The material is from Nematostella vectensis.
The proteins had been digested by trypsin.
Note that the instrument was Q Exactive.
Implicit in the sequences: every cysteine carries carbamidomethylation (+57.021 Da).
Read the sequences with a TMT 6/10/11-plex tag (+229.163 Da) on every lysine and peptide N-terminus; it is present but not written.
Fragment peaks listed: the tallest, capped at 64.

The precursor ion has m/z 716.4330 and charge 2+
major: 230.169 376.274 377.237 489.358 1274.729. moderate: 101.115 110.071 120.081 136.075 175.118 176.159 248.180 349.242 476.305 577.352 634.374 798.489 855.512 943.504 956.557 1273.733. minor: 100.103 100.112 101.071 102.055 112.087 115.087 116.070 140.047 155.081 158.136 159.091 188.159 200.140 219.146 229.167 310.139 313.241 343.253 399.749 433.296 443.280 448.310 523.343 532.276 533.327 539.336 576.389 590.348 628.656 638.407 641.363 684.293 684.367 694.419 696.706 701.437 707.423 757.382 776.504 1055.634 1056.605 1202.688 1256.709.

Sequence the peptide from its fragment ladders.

Precursor (2+) at m/z 716.4330: neutral mass 1430.851 Da.

y series from the C-terminal end, starting value H2O + H+ (19.018):
y1 376.274: +357.256 = K(+229.16)
y2 489.358: +113.084 = L/I
y4 701.437: +212.079 = a gap that could be D + P
y5 798.489: +97.052 = P
y6 855.512: +57.023 = G
y7 956.557: +101.045 = T
y8 1055.634: +99.077 = V
What remains between the final y ion and the whole peptide (MH+)? 376.22 = F with the terminal +229.16

b series read N-terminus first; origin at a proton (1.007):
b1 377.237: +376.230 = F with the terminal +229.16
b2 476.305: +99.068 = V
b3 577.352: +101.047 = T
b4 634.374: +57.022 = G
b? 943.504: +309.130 = a gap that this step does not resolve
What is left from the last b ion to MH+ less water: 470.34 = a gap that could be K(+229.16) + L/I

Partial sequence: FVTGP[212.079 Da]LK. Mass does not tell L from I, so L stands for either.

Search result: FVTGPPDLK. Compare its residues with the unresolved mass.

- PD: calculated 212.080, observed 212.079
Its calculated mass is 1430.854 Da, and the precursor gives 1430.851.

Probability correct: 0.99
Ion assignments: 376.274 [y1], 489.358 [y2], 701.437 [y4], 798.489 [y5], 399.749 [y5++], 855.512 [y6], 956.557 [y7], 1055.634 [y8], 377.237 [b1], 476.305 [b2], 577.352 [b3], 634.374 [b4], 943.504 [b7], 349.242 [a1], 448.310 [a2], 707.423 [parent-H2O++], 155.081 [internal-GP], 310.139 [internal-PPD], 120.081 [imm F], 230.169 [intact tag]